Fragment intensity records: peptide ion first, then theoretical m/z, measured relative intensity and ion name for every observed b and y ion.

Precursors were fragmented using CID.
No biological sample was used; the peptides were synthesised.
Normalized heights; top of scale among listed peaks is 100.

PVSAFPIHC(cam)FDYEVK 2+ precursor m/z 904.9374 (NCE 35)
284.1605 4 b3
355.1976 4 b4
375.2238 1 y3
502.2660 15 b5
538.2871 25 y4
549.2397 2 y8++
599.3188 2 b6
636.2975 3 b11++
653.3141 4 y5
654.3081 8 y10++
712.4028 7 b7
717.8292 2 b12++
727.8423 11 y11++
763.3608 7 y12++
782.3505 16 b13++
800.3825 6 y6
806.8768 42 y13++
831.8847 14 b14++
849.4617 12 b8
856.4111 7 y14++
960.4131 13 y7
1009.4924 4 b9
1097.4720 20 y8
1156.5608 3 b10
1210.5562 5 y9
1271.5878 32 b11
1307.6089 100 y10
1434.6511 5 b12
1454.6772 12 y11
1525.7144 2 y12
1563.6937 13 b13
1612.7465 4 y13
1662.7621 6 b14

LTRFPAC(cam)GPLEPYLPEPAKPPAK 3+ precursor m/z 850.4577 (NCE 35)
315.2027 3 y3
354.7238 3 y7++
371.2401 5 b3
412.2554 15 y4
452.2289 1 b8++
467.7715 16 y9++
500.7553 2 b9++
518.3085 4 b4
524.3135 5 y10++
540.3504 3 y5
557.2973 7 b10++
611.3875 2 y6
615.3613 1 b5
621.8186 26 b11++
654.3715 34 y12++
670.3450 5 b12++
686.3984 5 b6
708.4403 35 y7
718.8928 6 y13++
751.8766 28 b13++
775.4349 1 y14++
808.4187 72 b14++
823.9612 15 y15++
837.4828 5 y8
903.4506 7 b8
921.4664 6 b16++
932.4873 2 y17++
934.5356 100 y9
968.0059 1 y18++
1000.5033 1 b9
1005.5113 2 b18++
1016.5322 4 y19++
1047.6198 7 y10
1090.0664 3 y20++
1113.5874 7 b10
1202.1301 4 b22++
1210.6830 3 y11
1242.6300 38 b11
1307.7358 22 y12
1502.7461 4 b13
1615.8301 12 b14

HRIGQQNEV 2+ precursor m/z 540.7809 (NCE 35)
294.1673 23 b2
360.6986 3 b6++
361.1718 2 y3
407.2514 5 b3
417.7201 22 b7++
464.2728 6 b4
472.2514 2 y8++
482.2414 100 b8++
489.2303 1 y4
592.3314 12 b5
674.3104 3 y6
720.3900 12 b6
787.3945 24 y7
834.4329 4 b7
943.4955 9 y8
963.4755 1 b8

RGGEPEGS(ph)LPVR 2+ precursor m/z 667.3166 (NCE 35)
214.1299 8 b2
274.1874 2 y2
313.6483 7 b6++
354.6757 8 y6++
371.2401 65 y3
400.1939 51 b4
467.7233 18 y8++
482.2002 21 b9++
484.3242 100 y4
497.2467 8 b5
532.2446 3 y9++
560.7554 11 y10++
580.2608 36 b11++
626.2892 37 b6
651.3226 21 y5
683.3107 5 b7
708.3440 4 y6
837.3866 24 y7
850.3091 8 b8
934.4394 22 y8
963.3931 5 b9
1120.5034 12 y10
1159.5143 19 b11
1177.5249 7 y11

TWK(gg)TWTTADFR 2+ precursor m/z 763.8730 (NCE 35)
288.1343 8 b2
305.1532 3 y5++
322.1874 57 y2
437.2143 10 y3
508.2514 11 y4
530.2722 64 b3
545.7695 3 b8++
609.2991 24 y5
620.3094 82 y9++
631.3198 22 b4
710.3468 47 y6
713.3491 11 y10++
817.3992 15 b5
896.4261 50 y7
918.4468 18 b6
997.4738 100 y8
1019.4945 6 b7
1090.5316 7 b8
1205.5586 25 b9
1239.6117 25 y9
1352.6270 4 b10

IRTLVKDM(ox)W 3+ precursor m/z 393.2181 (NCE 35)
205.0972 11 y1
242.6657 5 b4++
270.1924 2 b2
292.2000 11 b5++
347.6651 6 y5++
356.2474 5 b6++
413.7609 3 b7++
467.1595 2 y3
484.3242 19 b4
487.2786 100 b8++
583.3926 8 b5
595.2545 17 y4
694.3229 8 y5

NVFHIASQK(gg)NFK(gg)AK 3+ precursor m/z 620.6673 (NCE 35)
214.1186 7 b2
218.1499 4 y2
341.6872 1 b6++
361.1870 6 b3
385.2032 1 b7++
460.2878 13 y3
482.2722 19 y6++
498.2459 7 b4
546.3015 4 y7++
570.3015 14 b9++
589.8174 20 y8++
607.3562 21 y4
611.3300 65 b5
625.3360 3 y9++
627.3229 1 b10++
682.3671 40 b6
700.8571 6 b11++
721.3992 34 y5
750.4075 45 y11++
769.3992 5 b7
821.9261 13 b12++
823.9417 100 y12++
857.4446 20 b13++
873.4759 8 y13++
897.4577 8 b8
963.5370 7 y6
1178.6277 2 y8
1249.6648 1 y9

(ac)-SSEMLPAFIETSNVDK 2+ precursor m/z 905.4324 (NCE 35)
262.1397 1 y2
346.1245 14 b3
361.2082 1 y3
475.2511 8 y4
477.1650 34 b4
562.2831 6 y5
590.2490 35 b5
610.8115 2 y11++
663.3308 10 y6
667.3535 4 y12++
687.3018 2 b6
732.8738 2 y13++
758.3389 5 b7
792.3734 16 y7
797.3951 1 y14++
840.9111 6 y15++
1018.4914 10 b9
1052.5259 10 y9
1123.5630 2 y10
1147.5339 3 b10
1220.6157 100 y11
1248.5817 4 b11
1333.6998 9 y12
1335.6136 6 b12
1464.7402 1 y13
1548.7251 6 b14

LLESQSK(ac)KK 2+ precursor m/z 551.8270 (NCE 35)
227.1754 26 b2
275.2078 5 y2
330.7056 3 y5++
356.2180 9 b3
374.2216 16 y6++
414.7267 5 b7++
438.7429 55 y7++
443.2500 4 b4
445.3133 7 y3
478.7742 4 b8++
495.2849 80 y8++
532.3453 27 y4
571.3086 2 b5
658.3406 2 b6
660.4039 15 y5
747.4359 76 y6
828.4462 5 b7
876.4785 100 y7
956.5411 7 b8
989.5626 7 y8

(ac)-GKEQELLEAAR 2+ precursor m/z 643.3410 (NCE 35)
228.1343 7 b2
246.1561 9 y2
317.1932 41 y3
357.1768 24 b3
446.2358 66 y4
465.2562 1 y8++
485.2354 10 b4
559.3198 77 y5
593.8250 60 y10++
614.2780 14 b5
672.4039 74 y6
727.3621 15 b6
801.4465 72 y7
840.4462 18 b7
929.5051 100 y8
969.4888 18 b8
1040.5259 14 b9
1058.5476 72 y9
1111.5630 5 b10

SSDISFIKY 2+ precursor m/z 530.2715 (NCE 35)
175.0713 8 b2
182.0812 66 y1
290.0983 23 b3
310.1761 78 y2
329.1840 20 y5++
403.1823 32 b4
423.2602 17 y3
439.7346 34 b8++
443.2395 2 y7++
486.7555 3 y8++
490.2144 14 b5
570.3286 22 y4
637.2828 16 b6
657.3607 76 y5
750.3668 95 b7
770.4447 15 y6
878.4618 100 b8
885.4716 36 y7
972.5037 1 y8